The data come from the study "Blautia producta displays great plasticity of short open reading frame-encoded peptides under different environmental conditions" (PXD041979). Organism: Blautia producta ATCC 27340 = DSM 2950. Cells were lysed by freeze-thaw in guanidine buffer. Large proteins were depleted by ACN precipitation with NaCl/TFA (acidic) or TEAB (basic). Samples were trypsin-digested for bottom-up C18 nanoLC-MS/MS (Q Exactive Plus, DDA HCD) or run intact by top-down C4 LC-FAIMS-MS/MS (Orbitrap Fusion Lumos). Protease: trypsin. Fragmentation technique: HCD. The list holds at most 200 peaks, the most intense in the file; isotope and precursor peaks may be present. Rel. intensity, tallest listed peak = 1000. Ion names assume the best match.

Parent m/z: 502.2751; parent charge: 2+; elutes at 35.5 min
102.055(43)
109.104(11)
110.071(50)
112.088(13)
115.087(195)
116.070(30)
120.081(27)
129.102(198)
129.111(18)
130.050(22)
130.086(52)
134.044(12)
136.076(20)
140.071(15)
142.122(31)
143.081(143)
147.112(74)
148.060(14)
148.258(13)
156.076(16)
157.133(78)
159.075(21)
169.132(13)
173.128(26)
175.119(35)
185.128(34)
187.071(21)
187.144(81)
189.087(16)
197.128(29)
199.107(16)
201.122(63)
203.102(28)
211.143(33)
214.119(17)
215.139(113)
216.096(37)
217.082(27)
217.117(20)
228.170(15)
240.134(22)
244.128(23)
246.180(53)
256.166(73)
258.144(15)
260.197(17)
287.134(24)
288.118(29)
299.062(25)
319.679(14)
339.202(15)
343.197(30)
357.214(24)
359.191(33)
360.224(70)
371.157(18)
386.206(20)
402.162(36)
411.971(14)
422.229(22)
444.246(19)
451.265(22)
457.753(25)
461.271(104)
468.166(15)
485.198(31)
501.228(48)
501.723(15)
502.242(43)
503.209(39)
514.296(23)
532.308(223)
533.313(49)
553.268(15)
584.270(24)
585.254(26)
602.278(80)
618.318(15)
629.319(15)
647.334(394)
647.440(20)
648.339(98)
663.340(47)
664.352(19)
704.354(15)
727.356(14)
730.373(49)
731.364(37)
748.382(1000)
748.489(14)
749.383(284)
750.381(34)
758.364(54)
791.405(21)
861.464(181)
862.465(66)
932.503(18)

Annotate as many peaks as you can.
y1 147.112 | y2 246.180 | y3 360.224 | y4 461.271 | y5 532.308 | y6 647.334 | y7 748.382 | y8 861.464 | y9 932.503 | b2 143.081 | b3 256.166 | b4 357.214 | b8 758.364 | y1-H2O 129.102 | y1-NH3 130.086 | y3-NH3 343.197 | y4-NH3 444.246 | y5-H2O 514.296 | y5-NH3++ 258.144 | y6-H2O 629.319 | y7-H2O 730.373 | y8-H2O++ 422.229 | y9-H2O++ 457.753 | b4-H2O 339.202 | a2 115.087 | a3 228.170 | int. AI-CO 157.133 | int. DA-CO 159.075 | int. AI 185.128 | int. DA 187.071 | int. IT-CO 187.144 | int. TD-CO 189.087 | int. IT-H2O 197.128 | int. NV 214.119 | int. IT 215.139 | int. TN 216.096 | int. TD 217.082 | int. ATN 287.134 | int. TDA 288.118 | int. DATN 402.162 | y5 13C 533.313 | y6 13C 648.339 | y7 13C 749.383 | y7 13C2 750.381 | y8 13C 862.465

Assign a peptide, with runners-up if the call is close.
1. AAITDATNVK (99%)

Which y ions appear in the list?
y1, y2, y3, y4, y5, y6, y7, y8 and y9.

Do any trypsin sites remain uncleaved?
Zero missed sites.